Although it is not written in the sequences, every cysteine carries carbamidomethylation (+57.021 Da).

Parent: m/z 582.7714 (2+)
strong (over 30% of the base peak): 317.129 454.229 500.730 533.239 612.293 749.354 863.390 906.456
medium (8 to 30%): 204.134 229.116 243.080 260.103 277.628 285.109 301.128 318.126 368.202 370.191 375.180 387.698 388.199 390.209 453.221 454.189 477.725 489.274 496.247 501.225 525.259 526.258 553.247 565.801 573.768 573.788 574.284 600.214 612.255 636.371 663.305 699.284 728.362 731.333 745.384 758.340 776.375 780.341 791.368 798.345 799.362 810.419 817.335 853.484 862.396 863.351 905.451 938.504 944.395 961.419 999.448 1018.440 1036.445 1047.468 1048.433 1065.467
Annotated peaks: 204.134 is y2 +GK, 454.229 is y4 +SY, 612.293 is y6 +GT, 749.354 is y7 +H, 375.180 is y7++, 905.451 is y9 +GV, 453.221 is y9++, 1065.467 is y10 +C, 533.239 is y10++, 260.103 is b2 +VC, 317.129 is b3 +G, 553.247 is b5 +VH, 798.345 is b8 +GTS, 961.419 is b9 +Y, 1018.440 is b10 +G, 731.333 is y7-H2O, 1047.468 is y10-H2O, 1048.433 is y10-NH3, 780.341 is b8-H2O, 525.259 is a5, 573.768 is parent-H2O++
Proposed peptide: VCGVHGTSYGK
Confidence in the match: 0.99
Matched intensity: 47% | Cleavages seen: 9 of 10

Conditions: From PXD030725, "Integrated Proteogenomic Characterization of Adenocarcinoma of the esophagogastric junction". In terms of species, the sample is from Homo sapiens. The sample: material: esophagogastric junction tissue. Digestion was done with trypsin. Which instrument? autoflex.